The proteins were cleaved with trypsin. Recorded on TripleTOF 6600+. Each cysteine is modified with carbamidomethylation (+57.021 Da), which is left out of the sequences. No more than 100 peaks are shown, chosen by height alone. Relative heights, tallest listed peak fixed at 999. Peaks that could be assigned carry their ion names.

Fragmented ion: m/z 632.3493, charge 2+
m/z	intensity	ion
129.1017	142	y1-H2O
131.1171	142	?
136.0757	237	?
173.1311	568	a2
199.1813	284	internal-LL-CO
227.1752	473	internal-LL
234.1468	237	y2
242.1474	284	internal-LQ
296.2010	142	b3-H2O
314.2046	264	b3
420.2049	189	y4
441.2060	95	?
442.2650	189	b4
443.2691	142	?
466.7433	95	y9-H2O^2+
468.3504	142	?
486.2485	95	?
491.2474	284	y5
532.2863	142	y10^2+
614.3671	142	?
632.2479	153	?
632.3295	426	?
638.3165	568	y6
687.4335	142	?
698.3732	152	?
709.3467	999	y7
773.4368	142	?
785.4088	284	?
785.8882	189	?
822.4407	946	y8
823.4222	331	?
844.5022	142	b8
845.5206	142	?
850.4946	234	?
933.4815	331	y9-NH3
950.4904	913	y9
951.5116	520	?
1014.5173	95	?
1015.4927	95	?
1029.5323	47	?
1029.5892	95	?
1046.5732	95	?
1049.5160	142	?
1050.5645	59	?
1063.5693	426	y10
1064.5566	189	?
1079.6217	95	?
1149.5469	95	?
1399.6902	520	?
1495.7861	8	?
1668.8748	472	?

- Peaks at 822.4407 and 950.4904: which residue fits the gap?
  The difference is 128.0497, which corresponds to glutamine (Q), residue mass 128.0586.

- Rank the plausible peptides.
  SLLQLAFAADSK, 0.99

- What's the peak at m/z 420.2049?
  The annotation at m/z 420.2049 is y4, which stands for the last 4 residues (ADSK), charge 1+.

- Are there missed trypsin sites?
  No missed sites.

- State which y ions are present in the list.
  y2, y4, y5, y6, y7, y8, y9 and y10.

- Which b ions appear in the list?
  b3, b4 and b8.